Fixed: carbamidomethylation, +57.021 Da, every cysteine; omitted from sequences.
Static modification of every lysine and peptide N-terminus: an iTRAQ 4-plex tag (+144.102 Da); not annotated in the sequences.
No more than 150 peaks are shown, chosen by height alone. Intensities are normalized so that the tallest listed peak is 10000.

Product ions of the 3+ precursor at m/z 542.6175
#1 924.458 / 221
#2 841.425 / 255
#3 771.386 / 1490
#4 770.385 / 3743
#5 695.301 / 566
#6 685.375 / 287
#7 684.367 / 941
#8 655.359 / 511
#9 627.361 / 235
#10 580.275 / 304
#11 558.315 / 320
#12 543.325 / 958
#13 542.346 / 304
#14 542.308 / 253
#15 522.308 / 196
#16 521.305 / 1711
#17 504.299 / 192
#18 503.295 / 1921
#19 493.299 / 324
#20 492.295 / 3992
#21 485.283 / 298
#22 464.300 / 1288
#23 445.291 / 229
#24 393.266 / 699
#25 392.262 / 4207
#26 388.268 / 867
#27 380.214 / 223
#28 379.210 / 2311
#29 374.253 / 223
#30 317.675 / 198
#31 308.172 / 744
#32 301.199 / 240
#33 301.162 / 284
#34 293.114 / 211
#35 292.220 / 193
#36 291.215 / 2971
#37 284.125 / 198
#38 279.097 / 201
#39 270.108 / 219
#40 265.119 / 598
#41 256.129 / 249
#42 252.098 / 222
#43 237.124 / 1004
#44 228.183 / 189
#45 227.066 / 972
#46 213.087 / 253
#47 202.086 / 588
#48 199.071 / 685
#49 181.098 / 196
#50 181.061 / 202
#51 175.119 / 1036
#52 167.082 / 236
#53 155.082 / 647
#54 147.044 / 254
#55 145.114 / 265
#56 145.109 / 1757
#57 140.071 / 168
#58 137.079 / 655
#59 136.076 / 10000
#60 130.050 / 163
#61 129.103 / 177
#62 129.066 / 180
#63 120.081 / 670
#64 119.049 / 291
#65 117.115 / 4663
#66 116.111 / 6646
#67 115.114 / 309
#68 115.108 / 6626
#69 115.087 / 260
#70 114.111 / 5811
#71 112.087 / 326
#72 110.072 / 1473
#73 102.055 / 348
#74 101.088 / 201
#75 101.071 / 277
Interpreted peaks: 291.215 = y1 +K, 392.262 = y2 +T, 521.305 = y3 +E, 684.367 = y4 +Y, 308.172 = b1 +Y, 379.210 = b2 +A, 492.295 = b3 +L, 655.359 = b4 +Y, 770.385 = b5 +D, 841.425 = b6 +A, 374.253 = y2-H2O, 503.295 = y3-H2O, 924.458 = b7-H2O, 464.300 = a3, 627.361 = a4, 237.124 = internal TY-CO, 265.119 = internal TY, 279.097 = internal YD, 293.114 = internal YE, 102.055 = imm. E, 136.076 = imm. Y, 145.109 = intact tag, 114.111 = reporter ion, 115.108 = reporter ion, 115.114 = reporter ion, 116.111 = reporter ion, 117.115 = reporter ion, 137.079 = imm. Y+i, 292.220 = y1+i, 380.214 = b2+i, 393.266 = y2+i, 493.299 = b3+i, 504.299 = y3-H2O+i, 522.308 = y3+i, 685.375 = y4+i, 771.386 = b5+i
Call: YALYDATYETK (confident)
Modifications: only the fixed ones
Precursor error: +4.8 ppm
Cleavages seen: 10 of 10
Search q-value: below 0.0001
Neutral mass: 1624.831 Da

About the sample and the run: Sample species: Mus musculus. Experimental condition: material: primary astrocytes; extract: singly phosphorylated peptides; fraction: 2. Digestion was done with trypsin. Source instrument: Q Exactive.